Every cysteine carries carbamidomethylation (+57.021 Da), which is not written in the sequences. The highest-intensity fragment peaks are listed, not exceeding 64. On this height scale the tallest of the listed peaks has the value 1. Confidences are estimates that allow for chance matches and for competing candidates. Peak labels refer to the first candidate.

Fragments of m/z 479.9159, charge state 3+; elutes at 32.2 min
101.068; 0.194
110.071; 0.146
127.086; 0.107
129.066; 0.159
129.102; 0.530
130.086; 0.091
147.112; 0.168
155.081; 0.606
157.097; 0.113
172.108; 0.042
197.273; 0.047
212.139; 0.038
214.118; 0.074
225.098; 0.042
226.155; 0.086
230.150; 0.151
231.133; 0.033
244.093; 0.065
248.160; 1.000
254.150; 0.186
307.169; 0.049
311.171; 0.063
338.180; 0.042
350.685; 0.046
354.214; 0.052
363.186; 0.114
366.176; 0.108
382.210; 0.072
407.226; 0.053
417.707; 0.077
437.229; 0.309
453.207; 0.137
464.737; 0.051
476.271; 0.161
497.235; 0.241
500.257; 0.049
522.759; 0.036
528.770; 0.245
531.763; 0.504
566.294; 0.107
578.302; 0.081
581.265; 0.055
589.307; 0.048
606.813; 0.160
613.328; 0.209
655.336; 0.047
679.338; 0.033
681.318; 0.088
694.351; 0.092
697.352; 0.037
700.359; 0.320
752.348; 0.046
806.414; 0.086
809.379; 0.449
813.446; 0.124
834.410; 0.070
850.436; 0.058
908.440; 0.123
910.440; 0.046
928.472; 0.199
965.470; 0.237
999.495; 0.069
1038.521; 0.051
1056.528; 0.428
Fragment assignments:
| m/z | ion |
|---|---|
| 147.112 | y1 +K |
| 248.160 | y2 +T |
| 363.186 | y3 +N(+0.98) |
| 476.271 | y4 +I |
| 613.328 | y5 +H |
| 307.169 | y5^2 |
| 700.359 | y6 +S |
| 350.685 | y6^2 |
| 813.446 | y7 +L |
| 407.226 | y7^2 |
| 928.472 | y8 +D |
| 464.737 | y8^2 |
| 500.257 | y9^2 +A |
| 1056.528 | y10 +G |
| 528.770 | y10^2 |
| 578.302 | y11^2 +V |
| 606.813 | y12^2 +G |
| 655.336 | y13^2 +P |
| 437.229 | y13^3 |
| 129.066 | b2 +GA |
| 382.210 | b5 +PGV |
| 129.102 | y1-H2O |
| 130.086 | y1-NH3 |
| 230.150 | y2-H2O |
| 231.133 | y2-NH3 |
| 1038.521 | y10-H2O |
| 354.214 | a5 |
| 127.086 | int(PG-CO) |
| 155.081 | int(PG) |
| 157.097 | int(GV) |
| 214.118 | int(GVG) |
| 225.098 | int(SH) |
| 244.093 | int(GAD) |
| 254.150 | int(PGV) |
| 311.171 | int(PGVG) |
| 338.180 | int(LSH) |
| 366.176 | int(HIN(+0.98)) |
| 453.207 | int(DLSH) |
| 497.235 | int(PGVGAD) |
| 110.071 | Imm-H |
Proposed peptides: {"GAPGVGADLSHIN(+0.98)TK": "99%"}
Chemical formula: C61H100N18O22
Calculated monoisotopic mass: 1436.7260 Da
Precursor mass error: -0.1 ppm
Intensity explained: 72%
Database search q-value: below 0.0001
Protein match: Malate dehydrogenase (SMACR_08400, A0A8S8ZBS2)
Residues: 54-68
Organism: Sordaria macrospora
Measured neutral mass: 1436.726 Da
Stretches of unproven order: G1-A2

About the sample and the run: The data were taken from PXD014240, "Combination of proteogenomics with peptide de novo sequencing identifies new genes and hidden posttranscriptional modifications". Organism(s): Sordaria macrospora. Sample details: strain: R19027 (wild type); genotype: wild type; genome: PRJNA391581; material: mycelium; time: 7 days; medium: BMM liquid medium; method: trypsin digestion, pH 8. Proteins were digested with trypsin.